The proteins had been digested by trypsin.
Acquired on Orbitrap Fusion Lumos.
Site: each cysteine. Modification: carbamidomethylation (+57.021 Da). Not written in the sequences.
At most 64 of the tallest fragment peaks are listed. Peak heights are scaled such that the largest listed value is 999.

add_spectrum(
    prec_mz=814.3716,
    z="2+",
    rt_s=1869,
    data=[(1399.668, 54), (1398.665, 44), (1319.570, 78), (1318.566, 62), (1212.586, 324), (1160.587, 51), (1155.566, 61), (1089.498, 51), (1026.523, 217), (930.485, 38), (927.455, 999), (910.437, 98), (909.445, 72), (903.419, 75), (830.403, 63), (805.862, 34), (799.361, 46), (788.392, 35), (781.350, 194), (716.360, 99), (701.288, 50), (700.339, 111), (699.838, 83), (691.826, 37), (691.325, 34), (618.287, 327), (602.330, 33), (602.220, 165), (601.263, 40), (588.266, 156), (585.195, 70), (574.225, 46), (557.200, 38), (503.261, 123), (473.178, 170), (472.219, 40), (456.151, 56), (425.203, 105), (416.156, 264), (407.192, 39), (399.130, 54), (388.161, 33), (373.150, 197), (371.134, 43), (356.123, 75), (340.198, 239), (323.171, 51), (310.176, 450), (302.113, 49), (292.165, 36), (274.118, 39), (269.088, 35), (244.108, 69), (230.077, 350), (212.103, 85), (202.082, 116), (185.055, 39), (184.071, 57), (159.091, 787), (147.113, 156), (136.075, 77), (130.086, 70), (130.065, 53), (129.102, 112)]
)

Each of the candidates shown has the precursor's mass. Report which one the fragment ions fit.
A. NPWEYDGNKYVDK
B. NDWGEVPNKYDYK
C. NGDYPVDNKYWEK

(B)
b and y ions that find a matching peak: 2 for A, 18 for B and 1 for C.

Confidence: 0.99
Peak annotations: y1-H2O+ (129.102), y1-NH3+ (130.086), immonium Y (136.075), y1+ (147.113), immonium W (159.091), a2+ (202.082), internal-PN (212.103), b2+ (230.077), internal-WG (244.108), internal-DW-CO (274.118), y2-H2O+ (292.165), internal-DW (302.113), y2+ (310.176), internal-PNK (340.198), internal-WGE (373.150), a3+ (388.161), b3-NH3+ (399.130), y3-H2O+ (407.192), b3+ (416.156), y3+ (425.203), b4-NH3+ (456.151), internal-WGEV (472.219), b4+ (473.178), internal-PNKY (503.261), a5+ (574.225), b5-NH3+ (585.195), y4+ (588.266), b5+ (602.220), internal-PNKYD (618.287), y11-NH3++ (691.325), y11-NH3++ iso1 (691.826), y11++ (699.838), y11++ iso1 (700.339), b6+ (701.288), y5+ (716.360), internal-PNKYDY (781.350), parent-NH3++ (805.862), y6+ (830.403), y7-H2O+ (909.445), y7-NH3+ (910.437), y7+ (927.455), y8+ (1026.523), y9+ (1155.566), y10+ (1212.586), b11+ (1318.566), b11+ iso1 (1319.570), y11+ (1398.665), y11+ iso1 (1399.668)